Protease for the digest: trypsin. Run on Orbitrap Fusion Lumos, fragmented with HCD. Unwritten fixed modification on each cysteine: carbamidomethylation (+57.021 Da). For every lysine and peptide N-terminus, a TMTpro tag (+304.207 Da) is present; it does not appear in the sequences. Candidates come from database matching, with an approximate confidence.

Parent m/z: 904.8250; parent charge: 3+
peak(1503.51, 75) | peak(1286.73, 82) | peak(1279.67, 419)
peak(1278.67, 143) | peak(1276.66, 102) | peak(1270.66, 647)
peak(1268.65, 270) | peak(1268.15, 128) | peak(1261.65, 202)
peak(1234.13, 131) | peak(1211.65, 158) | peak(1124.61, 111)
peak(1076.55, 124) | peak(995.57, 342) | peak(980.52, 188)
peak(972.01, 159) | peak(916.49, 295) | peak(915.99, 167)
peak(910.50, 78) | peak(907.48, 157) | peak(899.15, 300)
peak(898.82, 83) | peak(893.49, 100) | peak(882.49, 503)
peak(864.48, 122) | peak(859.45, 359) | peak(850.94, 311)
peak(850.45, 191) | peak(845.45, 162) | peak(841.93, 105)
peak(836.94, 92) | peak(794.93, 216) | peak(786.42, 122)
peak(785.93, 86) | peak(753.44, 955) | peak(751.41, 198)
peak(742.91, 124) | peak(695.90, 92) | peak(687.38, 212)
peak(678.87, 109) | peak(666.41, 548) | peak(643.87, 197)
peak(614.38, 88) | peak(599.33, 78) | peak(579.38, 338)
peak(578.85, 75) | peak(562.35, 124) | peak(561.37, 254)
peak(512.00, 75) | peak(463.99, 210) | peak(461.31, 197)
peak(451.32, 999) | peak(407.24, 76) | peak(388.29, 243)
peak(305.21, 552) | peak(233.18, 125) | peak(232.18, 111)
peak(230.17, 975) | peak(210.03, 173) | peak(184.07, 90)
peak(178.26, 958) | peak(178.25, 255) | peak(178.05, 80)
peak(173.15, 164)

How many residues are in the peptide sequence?
It contains 15 residues.

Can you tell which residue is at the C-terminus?
Residue: lysine (K).

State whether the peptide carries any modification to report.
No.

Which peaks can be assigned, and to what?
y1 +K 451.32
y2 +Q 579.38
y3 +S 666.41
y4 +S 753.44
y5 +E 882.49
y6 +L 995.57
y7 +E 1124.61
y8 +S 1211.65
b5 1286.73
b5^2 643.87
b6^2 +S 687.38
b7^2 +Q 751.41
b8^2 +S 794.93
b9^2 +E 859.45
b10^2 +L 915.99
b11^2 +E 980.52
y2-18 561.37
y2-17 562.35
y5-18 864.48
b6-17^2 678.87
b8-18^2 785.93
b8-17^2 786.42
b9-18^2 850.45
b9-17^2 850.94
b10-17^2 907.48
precursor-18^3 898.82
precursor-17^3 899.15
tag ion 305.21
b10^2+i 916.49

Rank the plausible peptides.
QKYEESQSELESSQK
Probability correct: 0.99

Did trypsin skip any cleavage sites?
Missed sites: 1, after K2.

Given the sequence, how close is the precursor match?
Compared with the calculated m/z (904.8218), the error amounts to +3.5 ppm.

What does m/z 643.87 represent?
m/z 643.87 represents b5^2, namely the first 5 residues (QKYEE), charge 2+.